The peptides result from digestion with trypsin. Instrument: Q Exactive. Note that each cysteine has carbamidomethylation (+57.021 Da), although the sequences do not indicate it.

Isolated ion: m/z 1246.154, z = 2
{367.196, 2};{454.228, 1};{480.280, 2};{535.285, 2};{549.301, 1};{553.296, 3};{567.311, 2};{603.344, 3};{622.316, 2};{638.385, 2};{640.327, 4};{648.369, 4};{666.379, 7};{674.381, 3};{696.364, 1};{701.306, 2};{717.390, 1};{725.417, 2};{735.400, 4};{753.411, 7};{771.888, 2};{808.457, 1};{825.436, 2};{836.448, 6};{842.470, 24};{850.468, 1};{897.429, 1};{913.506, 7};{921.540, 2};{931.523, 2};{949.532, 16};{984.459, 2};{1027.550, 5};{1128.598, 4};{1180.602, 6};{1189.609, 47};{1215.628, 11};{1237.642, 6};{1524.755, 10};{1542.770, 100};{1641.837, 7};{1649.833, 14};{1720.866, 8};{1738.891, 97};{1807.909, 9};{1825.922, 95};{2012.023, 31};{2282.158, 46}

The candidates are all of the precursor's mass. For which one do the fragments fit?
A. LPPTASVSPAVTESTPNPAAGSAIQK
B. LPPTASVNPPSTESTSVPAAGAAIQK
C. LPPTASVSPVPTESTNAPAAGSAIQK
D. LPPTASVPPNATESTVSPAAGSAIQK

Chosen: C (LPPTASVSPVPTESTNAPAAGSAIQK).

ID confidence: firm
Ion assignments:
| m/z | ion |
|---|---|
| 367.196 | internal PPTA |
| 454.228 | internal PPTAS |
| 480.280 | b5 |
| 549.301 | b6-H2O |
| 553.296 | internal PPTASV |
| 567.311 | b6 |
| 603.344 | y6 |
| 638.385 | a7 |
| 648.369 | b7-H2O |
| 666.379 | b7 |
| 674.381 | y7 |
| 725.417 | a8 |
| 735.400 | b8-H2O |
| 753.411 | b8 |
| 771.888 | y16²⁺ |
| 825.436 | y9-NH3 |
| 842.470 | y9 |
| 850.468 | b9 |
| 913.506 | y10 |
| 921.540 | a10 |
| 931.523 | b10-H2O |
| 949.532 | b10 |
| 1027.550 | y11 |
| 1128.598 | y12 |
| 1180.602 | y25-H2O²⁺ |
| 1189.609 | y25²⁺ |
| 1215.628 | y13 |
| 1237.642 | precursor-NH3²⁺ |
| 1524.755 | y16-H2O |
| 1542.770 | y16 |
| 1641.837 | y17 |
| 1649.833 | b17 |
| 1720.866 | y18-H2O |
| 1738.891 | y18 |
| 1807.909 | y19-H2O |
| 1825.922 | y19 |
| 2012.023 | y21 |